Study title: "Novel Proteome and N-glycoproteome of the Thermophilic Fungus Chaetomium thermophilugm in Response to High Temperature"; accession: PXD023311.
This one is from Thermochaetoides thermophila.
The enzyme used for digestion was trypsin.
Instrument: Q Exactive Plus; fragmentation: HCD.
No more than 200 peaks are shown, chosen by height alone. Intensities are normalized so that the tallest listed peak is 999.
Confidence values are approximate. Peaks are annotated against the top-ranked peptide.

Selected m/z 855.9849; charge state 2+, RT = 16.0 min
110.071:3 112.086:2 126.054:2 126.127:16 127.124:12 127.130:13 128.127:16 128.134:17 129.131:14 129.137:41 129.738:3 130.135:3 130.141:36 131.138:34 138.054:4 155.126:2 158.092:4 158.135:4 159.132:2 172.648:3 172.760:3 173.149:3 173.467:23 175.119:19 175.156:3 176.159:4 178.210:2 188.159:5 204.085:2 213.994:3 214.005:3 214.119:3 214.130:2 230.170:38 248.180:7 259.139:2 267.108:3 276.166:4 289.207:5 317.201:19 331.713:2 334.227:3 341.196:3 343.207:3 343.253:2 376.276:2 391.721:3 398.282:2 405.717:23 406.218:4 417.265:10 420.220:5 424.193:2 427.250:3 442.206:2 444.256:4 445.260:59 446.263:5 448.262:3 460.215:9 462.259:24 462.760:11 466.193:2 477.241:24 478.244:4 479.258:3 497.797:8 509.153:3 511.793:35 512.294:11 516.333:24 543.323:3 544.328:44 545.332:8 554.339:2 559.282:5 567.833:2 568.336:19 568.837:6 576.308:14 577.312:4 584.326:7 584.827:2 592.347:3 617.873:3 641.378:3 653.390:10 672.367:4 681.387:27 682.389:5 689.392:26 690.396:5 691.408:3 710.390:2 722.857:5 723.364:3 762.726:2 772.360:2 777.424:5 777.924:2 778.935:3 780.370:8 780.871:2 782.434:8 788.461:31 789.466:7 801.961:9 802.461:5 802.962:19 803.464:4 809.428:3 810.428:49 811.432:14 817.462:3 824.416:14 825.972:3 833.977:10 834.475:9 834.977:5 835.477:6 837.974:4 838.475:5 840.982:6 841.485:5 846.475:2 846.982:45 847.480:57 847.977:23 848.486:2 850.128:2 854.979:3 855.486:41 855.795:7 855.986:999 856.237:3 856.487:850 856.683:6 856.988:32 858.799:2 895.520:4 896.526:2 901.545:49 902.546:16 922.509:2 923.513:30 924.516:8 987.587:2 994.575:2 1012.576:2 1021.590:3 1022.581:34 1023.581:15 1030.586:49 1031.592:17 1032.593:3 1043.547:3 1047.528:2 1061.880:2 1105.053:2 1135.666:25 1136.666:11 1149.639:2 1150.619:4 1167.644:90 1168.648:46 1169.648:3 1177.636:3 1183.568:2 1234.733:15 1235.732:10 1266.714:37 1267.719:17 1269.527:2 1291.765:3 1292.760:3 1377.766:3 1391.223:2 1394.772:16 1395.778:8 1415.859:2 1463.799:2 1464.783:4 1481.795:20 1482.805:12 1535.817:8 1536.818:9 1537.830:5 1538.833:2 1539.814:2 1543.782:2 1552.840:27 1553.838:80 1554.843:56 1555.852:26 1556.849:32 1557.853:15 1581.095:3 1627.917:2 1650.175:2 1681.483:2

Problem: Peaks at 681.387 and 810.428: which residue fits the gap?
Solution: Measured gap 129.041 versus residue mass 129.043: a match to glutamate (E).

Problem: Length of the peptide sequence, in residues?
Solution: It contains 14 residues.

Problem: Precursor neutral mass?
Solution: 1709.955 Da, i.e. (m/z − 1.00728) × 2.

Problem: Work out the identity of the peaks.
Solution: 175.119 y1+ +R | 276.166 y2+ +T | 420.220 y4+ +GS | 477.241 y5+ +G | 576.308 y6+ +V | 689.392 y7+ +L | 788.461 y8+ +V | 901.545 y9+ +I | 1030.586 y10+ +E | 1167.644 y11+ +H | 584.326 y11++ | 1266.714 y12+ +V | 1394.772 y13+ +Q | 317.201 b1+ +(tmt)-S | 445.260 b2+ +Q | 544.328 b3+ +V | 681.387 b4+ +H | 810.428 b5+ +E | 923.513 b6+ +I | 1022.581 b7+ +V | 511.793 b7++ | 1135.666 b8+ +L | 568.336 b8++ | 1234.733 b9+ +V | 617.873 b9++ | 1291.765 b10+ +G | 158.092 y1-NH3+ | 259.139 y2-NH3+ | 460.215 y5-NH3+ | 559.282 y6-NH3+ | 672.367 y7-NH3+ | 1012.576 y10-H2O+ | 1149.639 y11-H2O+ | 1150.619 y11-NH3+ | 427.250 b2-H2O+ | 289.207 a1+ | 417.265 a2+ | 516.333 a3+ | 653.390 a4+ | 782.434 a5+ | 895.520 a6+ | 846.982 prec-H2O++ | 847.480 prec-NH3++ | 855.986 prec++ | 214.119 int(VGG) | 267.108 int(HE) | 479.258 int(VHEI) | 110.071 H immonium | 112.086 R-NH3 immonium | 230.170 cleaved tag | 126.127 tag reporter | 127.124 tag reporter | 127.130 tag reporter | 128.127 tag reporter | 128.134 tag reporter | 129.131 tag reporter | 129.137 tag reporter | 130.135 tag reporter | 130.141 tag reporter | 131.138 tag reporter | 446.263 b2+ 13C | 478.244 y5+ 13C | 512.294 b7++ 13C | 545.332 b3+ 13C | 568.837 b8++ 13C | 577.312 y6+ 13C | 584.827 y11++ 13C | 682.389 b4+ 13C | 690.396 y7+ 13C | 789.466 y8+ 13C | 811.432 b5+ 13C | 847.977 prec-NH3++ 13C | 856.487 prec++ 13C | 856.988 prec++ 13C2 | 896.526 a6+ 13C | 902.546 y9+ 13C | 924.516 b6+ 13C | 1023.581 b7+ 13C | 1031.592 y10+ 13C | 1032.593 y10+ 13C2 | 1136.666 b8+ 13C | 1168.648 y11+ 13C | 1169.648 y11+ 13C2 | 1235.732 b9+ 13C | 1267.719 y12+ 13C | 1292.760 b10+ 13C | 1395.778 y13+ 13C

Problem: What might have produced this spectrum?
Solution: (tmt)-SQVHEIVLVGGSTR (confidence 99%)

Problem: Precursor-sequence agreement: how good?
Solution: The expected m/z is 855.9886, making the error -4.4 ppm.

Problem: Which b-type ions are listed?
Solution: b1, b2, b3, b4, b5, b6, b7, b8, b9 and b10.

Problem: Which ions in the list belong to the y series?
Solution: y1, y2, y4, y5, y6, y7, y8, y9, y10, y11, y12 and y13.